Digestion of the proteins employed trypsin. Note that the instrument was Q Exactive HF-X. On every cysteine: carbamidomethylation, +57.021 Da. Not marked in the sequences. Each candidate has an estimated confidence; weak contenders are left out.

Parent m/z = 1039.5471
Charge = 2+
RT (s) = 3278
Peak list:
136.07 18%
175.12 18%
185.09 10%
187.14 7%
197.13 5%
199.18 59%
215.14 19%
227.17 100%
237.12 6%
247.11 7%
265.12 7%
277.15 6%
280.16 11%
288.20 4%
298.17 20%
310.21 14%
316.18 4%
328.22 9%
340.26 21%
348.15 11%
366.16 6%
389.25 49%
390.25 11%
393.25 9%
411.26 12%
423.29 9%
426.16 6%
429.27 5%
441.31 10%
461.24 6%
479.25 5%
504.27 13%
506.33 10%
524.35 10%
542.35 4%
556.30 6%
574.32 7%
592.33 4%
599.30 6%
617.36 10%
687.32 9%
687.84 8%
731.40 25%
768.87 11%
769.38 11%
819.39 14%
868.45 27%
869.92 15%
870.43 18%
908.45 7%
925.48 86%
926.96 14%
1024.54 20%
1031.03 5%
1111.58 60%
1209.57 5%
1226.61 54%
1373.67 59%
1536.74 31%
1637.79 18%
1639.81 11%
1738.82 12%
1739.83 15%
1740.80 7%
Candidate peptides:
1) LLLTTYFDSVGHNLDTLR (50%)
2) LLLTTYFDSVGHNLDTIR (50%)
Assignments, assuming the first: b2+ 227.17; y8+ 925.48; y10+ 1111.58; a2+ 199.18; y12+ 1373.67; y11+ 1226.61; y3+ 389.25; y13+ 1536.74; y7+ 868.45; y6+ 731.40; b3+ 340.26; y9+ 1024.54; LTT-H2O internal 298.17; LT internal 215.14; y1+ 175.12; y15++ 13C 870.43; Y immonium 136.07; y14+ 1637.79; y15+ 13C 1739.83; y15++ 869.92; y14++ 819.39; LLT-H2O internal 310.21; y4+ 504.27; y15+ 1738.82; TTY-H2O internal 348.15; y13++ 768.87; b5-H2O+ 524.35; b4+ 441.31; y5+ 617.36; b4-H2O+ 423.29; LLT internal 328.22; LT-CO internal 187.14; TY-H2O internal 247.11; TY internal 265.12; y8-NH3+ 908.45; TY-CO internal 237.12; YFD internal 426.16; TTY internal 366.16; precursor-NH3++ 1031.03; LT-H2O internal 197.13; LTTY internal 479.25; y11-NH3+ 1209.57; LLTT internal 429.27; b5+ 542.35; LTT internal 316.18; y2+ 288.20